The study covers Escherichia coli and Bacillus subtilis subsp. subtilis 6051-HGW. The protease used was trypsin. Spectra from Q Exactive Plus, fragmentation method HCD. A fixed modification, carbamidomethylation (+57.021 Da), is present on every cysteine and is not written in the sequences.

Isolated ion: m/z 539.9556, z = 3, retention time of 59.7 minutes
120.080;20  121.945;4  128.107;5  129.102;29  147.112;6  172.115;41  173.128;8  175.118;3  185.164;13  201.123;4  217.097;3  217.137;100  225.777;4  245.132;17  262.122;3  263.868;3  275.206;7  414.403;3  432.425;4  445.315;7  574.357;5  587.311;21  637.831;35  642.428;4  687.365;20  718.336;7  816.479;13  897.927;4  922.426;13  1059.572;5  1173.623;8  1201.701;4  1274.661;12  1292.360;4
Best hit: MIVTNDQELEGLKK
Certainty: 99%
Mods: none; Error: +0.4 ppm; Explained intensity: 68%; Source protein: Methionine aminopeptidase 2 (mapB, O34484); Residues: 1-14; Precursor neutral mass: 1616.845 Da
Fragment annotation: 147.112 -> y1; 275.206 -> y2; 445.315 -> y4; 574.357 -> y5; 816.479 -> y7; 1059.572 -> y9; 1173.623 -> y10; 587.311 -> y10²⁺; 1274.661 -> y11; 637.831 -> y11²⁺; 687.365 -> y12²⁺; 245.132 -> b2; 129.102 -> y1-H2O; 217.137 -> a2; 173.128 -> int(VT-CO); 201.123 -> int(VT)